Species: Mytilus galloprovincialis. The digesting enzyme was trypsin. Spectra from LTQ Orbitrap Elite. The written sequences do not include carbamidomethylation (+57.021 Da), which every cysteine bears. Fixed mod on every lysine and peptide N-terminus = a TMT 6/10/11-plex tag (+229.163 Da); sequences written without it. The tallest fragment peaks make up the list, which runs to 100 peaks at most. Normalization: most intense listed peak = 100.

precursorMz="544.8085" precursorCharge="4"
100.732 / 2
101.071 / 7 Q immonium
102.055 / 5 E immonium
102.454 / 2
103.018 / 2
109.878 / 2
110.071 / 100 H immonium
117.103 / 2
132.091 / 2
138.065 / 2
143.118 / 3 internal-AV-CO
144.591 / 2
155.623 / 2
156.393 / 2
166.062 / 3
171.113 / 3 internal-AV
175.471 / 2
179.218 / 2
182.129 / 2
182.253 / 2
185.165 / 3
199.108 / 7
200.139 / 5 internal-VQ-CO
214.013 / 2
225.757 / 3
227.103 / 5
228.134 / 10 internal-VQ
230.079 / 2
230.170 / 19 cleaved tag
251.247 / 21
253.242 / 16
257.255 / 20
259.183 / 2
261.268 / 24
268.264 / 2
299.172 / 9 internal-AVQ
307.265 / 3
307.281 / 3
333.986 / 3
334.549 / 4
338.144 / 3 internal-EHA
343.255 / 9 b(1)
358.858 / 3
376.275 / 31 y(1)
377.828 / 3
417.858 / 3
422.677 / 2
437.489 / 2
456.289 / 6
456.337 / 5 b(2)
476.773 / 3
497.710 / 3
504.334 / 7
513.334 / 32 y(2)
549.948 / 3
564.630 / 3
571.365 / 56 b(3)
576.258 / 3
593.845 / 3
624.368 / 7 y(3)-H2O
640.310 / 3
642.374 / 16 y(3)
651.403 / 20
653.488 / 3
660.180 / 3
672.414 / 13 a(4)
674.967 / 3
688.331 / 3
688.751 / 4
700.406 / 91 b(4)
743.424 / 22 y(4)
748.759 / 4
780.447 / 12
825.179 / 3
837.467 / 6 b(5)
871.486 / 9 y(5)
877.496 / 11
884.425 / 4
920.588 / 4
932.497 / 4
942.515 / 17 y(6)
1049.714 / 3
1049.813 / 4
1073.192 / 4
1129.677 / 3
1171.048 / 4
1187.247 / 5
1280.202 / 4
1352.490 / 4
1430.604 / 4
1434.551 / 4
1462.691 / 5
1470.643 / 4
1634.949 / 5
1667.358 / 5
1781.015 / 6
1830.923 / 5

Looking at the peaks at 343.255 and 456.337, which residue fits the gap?
The gap comes to 113.082. The residue that fits is leucine or isoleucine (L/I), residue mass 113.084.

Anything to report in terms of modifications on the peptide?
No modifications to list.

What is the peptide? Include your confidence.
LIDEHAVQVAQTEHK (prob. 99%)